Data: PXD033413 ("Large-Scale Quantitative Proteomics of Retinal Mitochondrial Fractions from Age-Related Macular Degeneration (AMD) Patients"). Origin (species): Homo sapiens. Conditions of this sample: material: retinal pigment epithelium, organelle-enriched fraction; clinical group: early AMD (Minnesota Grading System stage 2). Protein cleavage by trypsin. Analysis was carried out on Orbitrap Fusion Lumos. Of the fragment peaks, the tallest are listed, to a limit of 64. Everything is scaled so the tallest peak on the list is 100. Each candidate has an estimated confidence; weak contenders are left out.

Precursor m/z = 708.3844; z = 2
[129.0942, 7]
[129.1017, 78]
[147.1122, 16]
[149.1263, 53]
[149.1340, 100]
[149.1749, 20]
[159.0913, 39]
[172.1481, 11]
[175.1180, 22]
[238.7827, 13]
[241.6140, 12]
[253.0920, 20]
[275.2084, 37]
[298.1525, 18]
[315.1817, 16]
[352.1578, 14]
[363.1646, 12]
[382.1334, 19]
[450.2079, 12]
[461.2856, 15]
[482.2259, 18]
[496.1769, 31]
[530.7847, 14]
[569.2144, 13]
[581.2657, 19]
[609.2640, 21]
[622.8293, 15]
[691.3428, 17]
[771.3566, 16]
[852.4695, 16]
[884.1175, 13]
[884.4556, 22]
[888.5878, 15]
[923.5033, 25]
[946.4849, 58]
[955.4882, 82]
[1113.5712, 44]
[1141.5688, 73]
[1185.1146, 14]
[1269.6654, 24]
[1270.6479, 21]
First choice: IQERDELAWKK, probability 99%
Formula: C63H102N18O19
Monoisotopic mass: 1414.7569 Da
Backbone bonds with an ion: 5 of 10
From protein: Alpha-2-macroglobulin receptor-associated protein (LRPAP1, P30533)
Position in protein: 85-95
Protein's organism: Homo sapiens
Stretches of unproven order: I1-E6
Annotation:
- 955.4882: b8
- 129.1017: y1-H2O
- 1141.5688: b9
- 1113.5712: a9
- 159.0913: immonium W
- 275.2084: y2
- 1269.6654: b10
- 884.4556: b7
- 771.3566: b6
- 147.1122: y1
- 461.2856: y3